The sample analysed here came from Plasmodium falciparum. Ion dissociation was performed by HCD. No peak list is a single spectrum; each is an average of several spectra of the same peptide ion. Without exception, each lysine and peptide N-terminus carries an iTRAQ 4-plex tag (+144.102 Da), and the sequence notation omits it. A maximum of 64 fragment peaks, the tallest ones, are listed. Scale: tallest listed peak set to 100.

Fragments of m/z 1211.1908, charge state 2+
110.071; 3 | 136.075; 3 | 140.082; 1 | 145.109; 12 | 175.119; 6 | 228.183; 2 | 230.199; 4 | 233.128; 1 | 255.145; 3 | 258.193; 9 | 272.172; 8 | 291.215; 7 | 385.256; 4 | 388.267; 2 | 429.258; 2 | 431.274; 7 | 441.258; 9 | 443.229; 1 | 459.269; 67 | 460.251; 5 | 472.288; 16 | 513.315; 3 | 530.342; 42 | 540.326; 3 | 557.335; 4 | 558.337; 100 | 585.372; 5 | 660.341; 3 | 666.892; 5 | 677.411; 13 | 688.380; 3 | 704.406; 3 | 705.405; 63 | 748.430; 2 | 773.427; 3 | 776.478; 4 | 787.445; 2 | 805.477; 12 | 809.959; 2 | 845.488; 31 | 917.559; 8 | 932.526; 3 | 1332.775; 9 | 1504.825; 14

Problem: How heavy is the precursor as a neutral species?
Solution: (m/z − 1.00728) × 2 = 2420.367 Da.

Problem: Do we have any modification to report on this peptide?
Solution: The answer is no.

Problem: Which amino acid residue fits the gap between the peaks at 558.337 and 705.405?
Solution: The separation is 147.068, consistent with phenylalanine (F) at residue mass 147.068.

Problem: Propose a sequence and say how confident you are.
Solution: LSNVFVIGDNTKPYISLPR (confident)

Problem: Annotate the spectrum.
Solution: 175.119 y1 | 272.172 y2 | 385.256 y3 | 472.288 y4 | 585.372 y5 | 748.430 y6 | 845.488 y7 | 1332.775 y10 | 666.892 y10^2+ | 1504.825 y12 | 932.526 y15^2+ | 258.193 b1 | 459.269 b3 | 558.337 b4 | 705.405 b5 | 917.559 b7 | 255.145 y2-17 | 441.258 b3-18 | 540.326 b4-18 | 688.380 b5-17 | 787.445 b6-17 | 230.199 a1 | 431.274 a3 | 530.342 a4 | 677.411 a5 | 460.251 internal-NVFV | 136.075 immonium Y | 145.109 tag ion